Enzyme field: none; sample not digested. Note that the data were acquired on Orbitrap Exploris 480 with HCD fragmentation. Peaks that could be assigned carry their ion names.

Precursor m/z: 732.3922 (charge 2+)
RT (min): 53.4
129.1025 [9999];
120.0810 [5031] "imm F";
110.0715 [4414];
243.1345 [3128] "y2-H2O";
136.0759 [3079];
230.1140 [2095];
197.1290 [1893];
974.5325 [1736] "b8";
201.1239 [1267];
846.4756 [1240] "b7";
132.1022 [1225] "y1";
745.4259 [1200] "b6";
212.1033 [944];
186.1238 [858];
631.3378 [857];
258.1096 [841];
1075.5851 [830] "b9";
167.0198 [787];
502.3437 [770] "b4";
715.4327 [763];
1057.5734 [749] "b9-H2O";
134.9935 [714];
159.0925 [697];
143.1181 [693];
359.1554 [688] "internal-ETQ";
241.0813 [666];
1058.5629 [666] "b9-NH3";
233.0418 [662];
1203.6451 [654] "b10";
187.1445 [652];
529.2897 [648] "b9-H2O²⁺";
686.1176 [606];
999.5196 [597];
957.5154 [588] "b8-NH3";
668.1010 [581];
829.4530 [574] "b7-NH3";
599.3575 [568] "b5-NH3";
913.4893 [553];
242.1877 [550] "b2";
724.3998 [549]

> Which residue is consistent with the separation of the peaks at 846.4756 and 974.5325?
Spacing 128.0569 -> glutamine (Q), residue mass 128.0586.

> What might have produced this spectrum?
KLFLNETQTQEI, confident

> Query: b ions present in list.
b2, b4, b6, b7, b8, b9 and b10.

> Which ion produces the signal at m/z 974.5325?
Assignment for m/z 974.5325: b8, i.e. the first 8 residues (KLFLNETQ), charge 1+.

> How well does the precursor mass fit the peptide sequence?
Since the calculated m/z is 732.3907, the error works out to +2.1 ppm.